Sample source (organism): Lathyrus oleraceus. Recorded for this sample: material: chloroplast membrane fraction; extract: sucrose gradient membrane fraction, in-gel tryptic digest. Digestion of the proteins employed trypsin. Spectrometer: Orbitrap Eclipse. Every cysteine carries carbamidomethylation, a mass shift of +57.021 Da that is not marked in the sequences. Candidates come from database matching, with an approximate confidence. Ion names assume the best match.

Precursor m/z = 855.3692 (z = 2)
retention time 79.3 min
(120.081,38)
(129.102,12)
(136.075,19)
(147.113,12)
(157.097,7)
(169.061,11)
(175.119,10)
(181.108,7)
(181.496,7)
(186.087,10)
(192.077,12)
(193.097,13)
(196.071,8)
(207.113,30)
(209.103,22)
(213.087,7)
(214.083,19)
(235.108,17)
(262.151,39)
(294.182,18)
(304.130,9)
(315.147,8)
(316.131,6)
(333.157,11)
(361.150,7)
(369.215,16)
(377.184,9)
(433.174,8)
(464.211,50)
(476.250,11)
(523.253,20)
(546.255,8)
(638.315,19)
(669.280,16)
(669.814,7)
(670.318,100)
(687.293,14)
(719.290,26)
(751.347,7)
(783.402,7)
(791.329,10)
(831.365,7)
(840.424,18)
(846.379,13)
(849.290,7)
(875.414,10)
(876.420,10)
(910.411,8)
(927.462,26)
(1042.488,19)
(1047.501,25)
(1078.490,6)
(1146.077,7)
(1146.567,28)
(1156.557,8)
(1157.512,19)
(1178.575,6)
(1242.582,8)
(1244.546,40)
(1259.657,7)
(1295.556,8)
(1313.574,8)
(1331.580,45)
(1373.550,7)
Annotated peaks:
147.113  y1
294.182  y2
523.253  y4
670.318  y5
783.402  y6
840.424  y7
927.462  y8
1042.488  y9
1157.512  y10
1244.546  y11
1331.580  y12
129.102  y1-H2O
1313.574  y12-H2O
214.083  b3-H2O
361.150  b4-H2O
120.081  F immonium
Potential peptides: {"GSSFSSDDSGIFNDFK": "99%"}
Molecular formula: C74H104N18O29
Theoretical neutral mass: 1708.7217 Da
Error: +1.3 ppm
Intensity explained: 40%
Protein: Uncharacterized protein (KIW84_010786, A0A9D4YN09)
Residues: 433-448
Neutral mass: 1708.724 Da
Stretches of unproven order: G1-F4, N13-D14